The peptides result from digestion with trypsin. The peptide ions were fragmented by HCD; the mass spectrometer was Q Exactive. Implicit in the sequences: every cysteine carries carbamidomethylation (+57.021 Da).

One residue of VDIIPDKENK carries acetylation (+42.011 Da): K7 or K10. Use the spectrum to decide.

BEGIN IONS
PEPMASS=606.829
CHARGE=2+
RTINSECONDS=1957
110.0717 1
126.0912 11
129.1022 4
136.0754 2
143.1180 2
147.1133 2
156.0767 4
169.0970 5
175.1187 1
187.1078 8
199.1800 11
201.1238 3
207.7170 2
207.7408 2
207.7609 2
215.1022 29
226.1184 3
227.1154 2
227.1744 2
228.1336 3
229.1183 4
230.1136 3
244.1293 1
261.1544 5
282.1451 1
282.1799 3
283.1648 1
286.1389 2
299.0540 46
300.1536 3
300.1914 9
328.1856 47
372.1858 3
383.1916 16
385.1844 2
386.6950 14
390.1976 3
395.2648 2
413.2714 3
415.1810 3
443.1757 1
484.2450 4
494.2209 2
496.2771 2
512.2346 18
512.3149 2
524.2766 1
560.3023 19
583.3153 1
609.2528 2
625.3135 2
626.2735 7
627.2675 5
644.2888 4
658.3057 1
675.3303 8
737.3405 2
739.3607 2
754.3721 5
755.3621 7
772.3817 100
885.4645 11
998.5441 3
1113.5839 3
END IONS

K7 accounts for y1 at 147.1133, y2 at 261.1544 and y3 at 390.1976, which K10 cannot do. The location is K7: VDIIPDK[Acetyl]ENK.

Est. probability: 90%
Fragment matches:
ion	m/z
y6	772.38
b3	328.19
b2	215.10
y4	560.30
PDK[Acetyl]E internal	512.23
PDK[Acetyl] internal	383.19
y6++	386.70
y7	885.46
II-CO internal	199.18
Imm-K(ac)-NH3	126.09
a3	300.19
y5	675.33
a2	187.11
PDK[Acetyl]EN internal	626.27
y6-NH3	755.36
y2	261.15
y6-H2O	754.37
DI internal	229.12
y1-H2O	129.10
y8	998.54
DI-CO internal	201.12
K[Acetyl]E internal	300.15
y9	1113.58
y3-H2O	372.19
y3	390.20
DK[Acetyl]E internal	415.18
DK[Acetyl] internal	286.14
II internal	227.17
y1	147.11
Imm-K(ac)	143.12
IPDK[Acetyl] internal	496.28
y5-NH3	658.31
K[Acetyl]E-H2O internal	282.15
y2-NH3	244.13